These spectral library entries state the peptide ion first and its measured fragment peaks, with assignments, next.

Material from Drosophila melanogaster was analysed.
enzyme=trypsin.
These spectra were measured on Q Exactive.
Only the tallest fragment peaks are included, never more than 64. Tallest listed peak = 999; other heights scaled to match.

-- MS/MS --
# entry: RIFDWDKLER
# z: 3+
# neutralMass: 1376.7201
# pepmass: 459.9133
Product m/z	RelativeIntensity	label
102.06	24	imm(E)
110.07	50
120.08	156	imm(F)
129.10	433
130.07	209
130.09	78
132.08	21
136.08	21
138.45	20
143.12	46
147.11	136
157.11	33	y1-18
157.13	786
159.09	359	imm(W)
166.90	22
167.06	135
171.11	32
175.12	224	y1
185.13	418
194.11	36
199.18	33
199.74	34
225.04	160
225.17	45
226.12	50
239.09	160
244.13	22
253.16	24	b2-17
256.16	30
260.20	145
261.97	135
273.17	26	y4^2
273.67	35
295.10	25
299.06	69
304.16	116	y2
375.06	28
417.25	413	y3
423.73	82	y6^2
424.23	121
454.58	21
474.09	264
515.26	64	b4-17
522.53	38
528.31	76	y4-17
532.29	800	b4
538.29	60
545.34	304	y4
549.15	130
573.33	111
660.36	230	y5
662.24	129
666.33	41
673.37	49
691.38	37
694.37	71
704.33	41
733.28	717
828.44	71	y6-18
833.39	233	b6
936.70	40
1182.63	46
1360.72	124
1378.73	999
Confidence in the match: confident, 99%

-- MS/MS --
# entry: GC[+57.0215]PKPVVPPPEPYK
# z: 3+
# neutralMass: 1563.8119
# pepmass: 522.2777
Product m/z	RelativeIntensity	label
101.07	52
104.05	35
110.07	48
120.08	175
126.06	95
127.09	35
129.10	999	y1-18
130.09	126	y1-17
133.04	36	imm(C(cam))
136.08	309	imm(Y)
147.11	257	y1
169.13	34
173.13	60
175.12	124
187.14	98
197.13	39
201.12	94
204.14	34
207.11	76
215.14	92
218.06	57	b2
225.12	71
226.16	78
228.13	37
242.19	92
243.13	85
249.16	119
260.20	84
261.16	44
294.18	58	int(VPP)
301.06	67
333.10	37
365.69	49	y6^2
366.19	85
394.28	34
407.23	47	y3
414.22	162	y7^2
422.28	91	int(PKPV)
441.69	39
444.21	41
452.28	45
465.79	63
466.28	135
480.74	38
513.82	145
633.32	53	y5
634.33	96
639.33	206	b6
659.36	41
669.36	44
717.37	55
730.38	333	y6
738.39	196	b7
767.37	101
780.42	56
784.45	53
785.32	134
802.46	264
803.47	475
827.43	200	y7
828.42	549
829.44	114
859.43	49
1414.63	51
Confidence in the match: confident, 99%